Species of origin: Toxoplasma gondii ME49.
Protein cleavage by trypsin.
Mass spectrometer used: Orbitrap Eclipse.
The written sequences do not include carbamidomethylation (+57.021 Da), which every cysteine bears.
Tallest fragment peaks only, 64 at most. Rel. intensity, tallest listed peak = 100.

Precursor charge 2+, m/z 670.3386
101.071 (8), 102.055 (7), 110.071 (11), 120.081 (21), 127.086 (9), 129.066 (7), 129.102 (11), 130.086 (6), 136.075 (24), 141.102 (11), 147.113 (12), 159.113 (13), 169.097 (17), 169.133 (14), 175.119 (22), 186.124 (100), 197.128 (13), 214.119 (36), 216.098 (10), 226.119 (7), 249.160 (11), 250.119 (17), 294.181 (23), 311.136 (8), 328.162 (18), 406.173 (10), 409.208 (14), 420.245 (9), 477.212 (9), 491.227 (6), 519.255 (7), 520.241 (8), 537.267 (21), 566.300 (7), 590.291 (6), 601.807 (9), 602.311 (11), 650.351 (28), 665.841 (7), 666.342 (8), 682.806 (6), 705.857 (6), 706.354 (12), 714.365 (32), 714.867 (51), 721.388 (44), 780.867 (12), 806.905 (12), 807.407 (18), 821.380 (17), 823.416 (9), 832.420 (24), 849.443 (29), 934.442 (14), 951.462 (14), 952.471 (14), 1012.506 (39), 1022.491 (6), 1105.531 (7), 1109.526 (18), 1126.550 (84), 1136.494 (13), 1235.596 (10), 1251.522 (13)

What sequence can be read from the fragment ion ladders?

The precursor at m/z 670.3386 with charge 2+ has a neutral mass of 1338.663 Da.

y ladder from the C-terminus, baseline water + proton = 19.018:
y1 147.113: +128.095 = K
y2 294.181: +147.068 = F
y3 409.208: +115.027 = D
y4 537.267: +128.059 = Q
y5 650.351: +113.084 = L/I
y6 721.388: +71.037 = A
y7 849.443: +128.055 = Q
y8 1012.506: +163.063 = Y
y9 1126.550: +114.044 = N
Final y -> MH+: 213.12 = a gap (could be G + R, or N + V, in either order)

Take a proton (1.007) as the start and read the b series from the N-terminus:
b2 214.119: +213.112 = a gap (could be G + R, or N + V, in either order)
b3 328.162: +114.043 = N
b4 491.227: +163.065 = Y

Together the steps give <gap 213.112>NYQALQDFK, with each open stretch written as its mass. I and L are not distinguished.

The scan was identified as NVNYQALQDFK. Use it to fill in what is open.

213.112 = NV (calculated 213.111)
Peptide mass: 1338.657 Da (calculated).

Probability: 0.99
Peak labels:
Imm-Q: 101.07
Imm-F: 120.08
y1-H2O: 129.10
y1-NH3: 130.09
Imm-Y: 136.08
y1: 147.11
a2: 186.12
b2: 214.12
y2: 294.18
b3-NH3: 311.14
b3: 328.16
internal NYQ: 406.17
y3: 409.21
internal NYQA: 477.21
b4: 491.23
y4-H2O: 519.26
y4-NH3: 520.24
y4: 537.27
y5: 650.35
y6: 721.39
y7-NH3: 832.42
y7: 849.44
y8: 1012.51
y9-NH3: 1109.53
y9: 1126.55